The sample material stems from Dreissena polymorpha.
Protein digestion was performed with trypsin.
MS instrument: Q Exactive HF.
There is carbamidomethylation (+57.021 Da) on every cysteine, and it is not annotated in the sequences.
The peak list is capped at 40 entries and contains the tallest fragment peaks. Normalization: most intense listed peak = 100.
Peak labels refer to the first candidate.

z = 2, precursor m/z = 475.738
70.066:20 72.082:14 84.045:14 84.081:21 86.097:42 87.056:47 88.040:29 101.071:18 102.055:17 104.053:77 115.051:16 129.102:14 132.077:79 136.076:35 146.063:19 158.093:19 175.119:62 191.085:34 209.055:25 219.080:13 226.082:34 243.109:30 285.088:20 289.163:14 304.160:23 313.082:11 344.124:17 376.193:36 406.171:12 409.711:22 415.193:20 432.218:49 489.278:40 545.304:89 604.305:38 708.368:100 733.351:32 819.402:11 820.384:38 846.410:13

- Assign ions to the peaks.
  175.12 y1 +R
304.16 y2 +E
432.22 y3 +Q
545.30 y4 +L
708.37 y5 +Y
243.11 b2 +NQ
406.17 b3 +Y
158.09 y1-NH3
415.19 y3-NH3
819.40 y6-NH3
409.71 y6-H2O^2+
226.08 b2-NH3
87.06 a1
84.05 immonium E-H2O
86.10 immonium L/I
101.07 immonium Q
102.06 immonium E
136.08 immonium Y

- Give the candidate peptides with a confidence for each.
  NQYLQER (prob. 99%)
Further peaks fit a co-eluting peptide: MSEDLSGGR/2 at m/z 476.21, with b2 219.08, y3 289.16, y4 376.19, y5 489.28, y6 604.31, y7 733.35, y8 820.38